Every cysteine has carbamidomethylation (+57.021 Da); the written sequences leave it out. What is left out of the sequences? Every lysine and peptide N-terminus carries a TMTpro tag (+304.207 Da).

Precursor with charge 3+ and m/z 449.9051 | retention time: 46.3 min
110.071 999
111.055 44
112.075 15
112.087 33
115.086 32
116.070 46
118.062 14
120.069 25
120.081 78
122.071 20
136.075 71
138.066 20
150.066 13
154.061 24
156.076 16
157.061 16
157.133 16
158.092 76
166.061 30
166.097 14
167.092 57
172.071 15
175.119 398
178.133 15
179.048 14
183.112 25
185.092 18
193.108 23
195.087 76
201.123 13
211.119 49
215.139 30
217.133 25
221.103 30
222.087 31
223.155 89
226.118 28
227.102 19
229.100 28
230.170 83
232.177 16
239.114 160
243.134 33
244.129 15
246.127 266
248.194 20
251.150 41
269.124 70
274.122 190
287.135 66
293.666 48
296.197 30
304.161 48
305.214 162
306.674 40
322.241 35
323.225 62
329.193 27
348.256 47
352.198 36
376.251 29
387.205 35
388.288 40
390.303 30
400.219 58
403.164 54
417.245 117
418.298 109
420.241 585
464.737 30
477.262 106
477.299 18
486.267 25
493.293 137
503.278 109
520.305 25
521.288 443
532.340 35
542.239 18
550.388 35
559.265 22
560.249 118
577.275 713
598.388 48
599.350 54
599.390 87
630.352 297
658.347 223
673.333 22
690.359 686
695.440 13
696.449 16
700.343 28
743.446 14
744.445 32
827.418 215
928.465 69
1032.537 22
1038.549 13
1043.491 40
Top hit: DTHICLER - 99%
Mods: only the fixed ones; Monoisotopic mass: 1346.6937 Da; Error: -0.2 ppm; Backbone bonds with an ion: 7 of 7; Source protein: WD repeat-containing protein 43 (Wdr43, Q6ZQL4); Position in protein: 367-374; Organism: Mus musculus; Precursor neutral mass: 1346.693 Da; Residues whose order the peaks leave open: none
Peak labels: 110.07 -> imm(H); 112.09 -> imm(R-NH3); 158.09 -> y1-NH3; 175.12 -> y1; 211.12 -> internal TH-CO; 215.14 -> internal LE-CO; 221.10 -> internal TH-H2O; 223.16 -> internal HI-CO; 239.11 -> internal TH; 243.13 -> internal LE; 246.13 -> internal IC-CO; 251.15 -> internal HI; 274.12 -> internal IC; 287.14 -> y2-NH3; 304.16 -> y2; 305.21 -> cleaved tag; 352.20 -> internal THI; 387.21 -> internal ICL; 400.22 -> y3-NH3; 403.16 -> internal CLE; 417.25 -> y3; 420.24 -> b1; 464.74 -> y7^2; 493.29 -> a2; 503.28 -> b2-H2O; 521.29 -> b2; 559.27 -> y4-H2O; 560.25 -> y4-NH3; 577.28 -> y4; 630.35 -> a3; 658.35 -> b3; 673.33 -> y5-NH3; 690.36 -> y5; 827.42 -> y6; 928.47 -> y7

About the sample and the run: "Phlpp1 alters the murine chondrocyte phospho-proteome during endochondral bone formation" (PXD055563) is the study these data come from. Organism of origin: Mus musculus. Recorded for this sample: material: chondrocytes; extract: total protein (unenriched); fraction: 05. Cleaved with trypsin. The peptides were measured on Orbitrap Fusion Lumos.